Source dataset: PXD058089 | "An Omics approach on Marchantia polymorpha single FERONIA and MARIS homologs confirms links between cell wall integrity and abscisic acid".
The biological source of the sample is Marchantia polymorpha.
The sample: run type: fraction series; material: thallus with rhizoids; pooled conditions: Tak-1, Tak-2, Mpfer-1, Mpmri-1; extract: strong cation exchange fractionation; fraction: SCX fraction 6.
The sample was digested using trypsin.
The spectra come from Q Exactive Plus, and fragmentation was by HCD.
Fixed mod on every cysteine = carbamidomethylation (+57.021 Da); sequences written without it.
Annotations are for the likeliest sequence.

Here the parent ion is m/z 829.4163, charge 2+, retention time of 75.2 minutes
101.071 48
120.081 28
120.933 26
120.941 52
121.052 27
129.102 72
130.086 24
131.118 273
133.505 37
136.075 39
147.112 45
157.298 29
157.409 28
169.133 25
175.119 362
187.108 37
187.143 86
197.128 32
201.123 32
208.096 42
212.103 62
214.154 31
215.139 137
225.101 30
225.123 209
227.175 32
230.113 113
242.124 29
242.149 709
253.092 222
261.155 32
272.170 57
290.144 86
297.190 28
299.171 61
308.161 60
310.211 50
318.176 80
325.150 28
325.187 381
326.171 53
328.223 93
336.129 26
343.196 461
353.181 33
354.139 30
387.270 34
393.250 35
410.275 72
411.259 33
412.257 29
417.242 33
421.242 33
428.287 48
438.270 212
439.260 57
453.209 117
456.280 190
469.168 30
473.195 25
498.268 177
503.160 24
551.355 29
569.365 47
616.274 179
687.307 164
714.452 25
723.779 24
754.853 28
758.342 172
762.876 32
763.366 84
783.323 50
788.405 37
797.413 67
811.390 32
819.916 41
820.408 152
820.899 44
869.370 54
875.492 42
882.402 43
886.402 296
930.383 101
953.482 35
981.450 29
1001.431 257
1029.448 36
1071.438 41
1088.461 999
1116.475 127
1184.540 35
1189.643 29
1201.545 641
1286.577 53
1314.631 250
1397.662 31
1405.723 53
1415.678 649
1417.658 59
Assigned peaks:
175.119: y1 +R
290.144: y2 +D
453.209: y3 +Y
616.274: y4 +Y
687.307: y5 +A
758.342: y6 +A
886.402: y7 +Q
1001.431: y8 +D
1088.461: y9 +S
1201.545: y10 +L
1314.631: y11 +L
1415.678: y12 +T
242.149: b2 +IQ
343.196: b3 +T
456.280: b4 +L
569.365: b5 +L
869.370: y7-NH3
1071.438: y9-NH3
1397.662: y12-H2O
763.366: y13-H2O++
225.123: b2-NH3
325.187: b3-H2O
326.171: b3-NH3
438.270: b4-H2O
551.355: b5-H2O
953.482: b9-NH3
214.154: a2
428.287: a4
187.143: TL-CO internal
197.128: TL-H2O internal
201.123: LS internal
212.103: QT-H2O internal
215.139: TL internal
227.175: LL internal
230.113: QT internal
310.211: TLL-H2O internal
328.223: TLL internal
101.071: immonium Q
136.075: immonium Y
Call: IQTLLSDQAAYYDR via the M+1 peak (90%)
Molecular formula: C73H113N19O25
Monoisotopic mass: 1655.8155 Da
Bonds covered: 12 of 13
Measured neutral mass: 1656.818 Da (M+1 peak)
Residues the ladder does not order: I1-Q2